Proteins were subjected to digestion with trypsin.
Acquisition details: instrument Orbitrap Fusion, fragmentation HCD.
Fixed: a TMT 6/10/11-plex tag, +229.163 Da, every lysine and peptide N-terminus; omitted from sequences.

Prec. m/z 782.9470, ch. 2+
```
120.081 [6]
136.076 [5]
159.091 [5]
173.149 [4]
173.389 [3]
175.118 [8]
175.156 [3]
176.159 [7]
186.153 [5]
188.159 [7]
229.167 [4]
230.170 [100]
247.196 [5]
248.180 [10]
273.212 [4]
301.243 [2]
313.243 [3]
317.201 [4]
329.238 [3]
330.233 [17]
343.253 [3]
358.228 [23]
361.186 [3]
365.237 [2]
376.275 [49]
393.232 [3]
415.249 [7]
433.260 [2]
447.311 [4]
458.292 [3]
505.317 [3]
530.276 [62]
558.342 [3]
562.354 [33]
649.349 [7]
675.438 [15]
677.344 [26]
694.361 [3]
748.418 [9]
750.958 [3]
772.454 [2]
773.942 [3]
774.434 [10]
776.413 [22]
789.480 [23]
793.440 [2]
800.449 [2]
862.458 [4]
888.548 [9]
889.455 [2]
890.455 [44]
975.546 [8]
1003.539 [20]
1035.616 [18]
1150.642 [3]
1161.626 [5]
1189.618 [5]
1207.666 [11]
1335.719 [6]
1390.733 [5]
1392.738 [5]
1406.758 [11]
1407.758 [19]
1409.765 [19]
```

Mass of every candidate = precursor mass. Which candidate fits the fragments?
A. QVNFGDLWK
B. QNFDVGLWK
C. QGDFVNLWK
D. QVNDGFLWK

The answer is C, QGDFVNLWK. How many b and y ions match? 8 for A, 8 for B, 16 for C and 8 for D.

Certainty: 0.99
Ions assigned: y1 at 376.275, y2 at 562.354, y3 at 675.438, y4 at 789.480, y5 at 888.548, y6 at 1035.616, y7 at 1150.642, y8 at 1207.666, b1 at 358.228, b2 at 415.249, b3 at 530.276, b4 at 677.344, b5 at 776.413, b6 at 890.455, b7 at 1003.539, b8 at 1189.618, y4-NH3 at 772.454, a1 at 330.233, a4 at 649.349, a5 at 748.418, a6 at 862.458, a7 at 975.546, a8 at 1161.626, parent-H2O²⁺ at 773.942, parent-NH3²⁺ at 774.434, int(FVN) at 361.186, immonium F at 120.081, immonium W at 159.091, tag ion at 230.170